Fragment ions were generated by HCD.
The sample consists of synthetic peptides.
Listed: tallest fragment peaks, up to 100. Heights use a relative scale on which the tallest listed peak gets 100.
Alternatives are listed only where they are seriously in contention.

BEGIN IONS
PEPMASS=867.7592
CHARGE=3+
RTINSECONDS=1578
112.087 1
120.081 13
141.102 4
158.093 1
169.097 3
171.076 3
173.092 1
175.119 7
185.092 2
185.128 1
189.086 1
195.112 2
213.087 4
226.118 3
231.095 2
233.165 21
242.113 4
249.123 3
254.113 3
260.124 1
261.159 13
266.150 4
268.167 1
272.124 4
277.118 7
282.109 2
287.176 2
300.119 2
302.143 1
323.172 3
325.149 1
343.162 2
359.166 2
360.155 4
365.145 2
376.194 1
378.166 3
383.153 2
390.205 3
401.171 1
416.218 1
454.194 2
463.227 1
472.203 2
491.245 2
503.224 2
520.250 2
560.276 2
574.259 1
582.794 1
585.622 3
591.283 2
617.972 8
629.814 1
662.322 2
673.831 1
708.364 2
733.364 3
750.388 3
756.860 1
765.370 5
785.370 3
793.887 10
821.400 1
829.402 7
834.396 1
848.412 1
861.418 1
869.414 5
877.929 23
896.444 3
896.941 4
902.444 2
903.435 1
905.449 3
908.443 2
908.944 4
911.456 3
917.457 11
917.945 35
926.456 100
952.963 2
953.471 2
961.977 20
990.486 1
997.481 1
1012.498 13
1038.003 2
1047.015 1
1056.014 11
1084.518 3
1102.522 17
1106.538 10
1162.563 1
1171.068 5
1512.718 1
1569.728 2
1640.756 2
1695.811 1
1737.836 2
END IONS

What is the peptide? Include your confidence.
LFETSTAPPAGPSSRPSGGAAAAGSGGSR
ID confidence: 99%

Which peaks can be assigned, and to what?
imm(R-17) 112.087
imm(F) 120.081
int AP-28 141.102
y1-17 158.093
int AP 169.097
int TS-18 171.076
int TA 173.092
y1 175.119
int PS 185.092
int TS 189.086
int PP 195.112
int ET-18 213.087
int PAG 226.118
int ET 231.095
a2 233.165
int GPS 242.113
int FE-28 249.123
int PSS-18 254.113
int STA 260.124
b2 261.159
int APP 266.150
int PSS 272.124
int FE 277.118
y3-17 302.143
int PPAG 323.172
y4-17 359.166
int FET-18 360.155
y4 376.194
int FET 378.166
b3 390.205
y5 463.227
b4 491.245
y6-17 503.224
y6 520.250
b5-18 560.276
y7-17 574.259
y7 591.283
y15^2 629.814
y8 662.322
y9 733.364
b15^2 750.388
y18-17^2 756.860
y18^2 765.370
y19-17^2 785.370
y19^2 793.887
y20^2 829.402
y11 861.418
y21-17^2 869.414
y21^2 877.929
y22-18^2 917.457
y22-17^2 917.945
y22^2 926.456
y23-18^2 952.963
y23-17^2 953.471
y23^2 961.977
y24^2 1012.498
y25-18^2 1047.015
y25^2 1056.014
y14-18 1084.518
y14 1102.522
y26^2 1106.538
y27-17^2 1162.563
y27^2 1171.068
y18-17 1512.718
y19-17 1569.728
y20-17 1640.756
y21-17 1737.836

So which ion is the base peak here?
m/z 926.456 represents y22^2, namely the last 22 residues (PPAGPSSRPSGGAAAAGSGGSR), charge 2+.

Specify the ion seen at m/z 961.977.
For m/z 961.977, the assignment is y23^2: the last 23 residues (APPAGPSSRPSGGAAAAGSGGSR), charge 2+.